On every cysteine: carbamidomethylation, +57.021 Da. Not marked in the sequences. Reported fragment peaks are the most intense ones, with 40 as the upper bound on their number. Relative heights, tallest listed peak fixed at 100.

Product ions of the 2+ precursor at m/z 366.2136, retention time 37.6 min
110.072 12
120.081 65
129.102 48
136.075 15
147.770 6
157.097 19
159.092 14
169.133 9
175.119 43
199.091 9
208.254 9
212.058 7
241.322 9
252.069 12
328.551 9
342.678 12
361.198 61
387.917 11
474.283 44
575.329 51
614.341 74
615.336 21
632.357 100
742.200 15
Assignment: VGTLWR
Match probability: 0.99
Molecular formula: C34H54N10O8 | Calculated mass: 730.4126 Da | Mass error: +0.1 ppm | Intensity explained: 67% | Bond coverage: 5 of 5 | Order not shown by the fragments: none
Fragment annotation:
- a2, 129.102
- b2, 157.097
- immonium W, 159.092
- y1, 175.119
- y2, 361.198
- y3, 474.283
- y4, 575.329
- y5-H2O, 614.341
- y5, 632.357

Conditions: Sample: Homo sapiens. The peptides come from proteins digested with trypsin. Fragmented using HCD.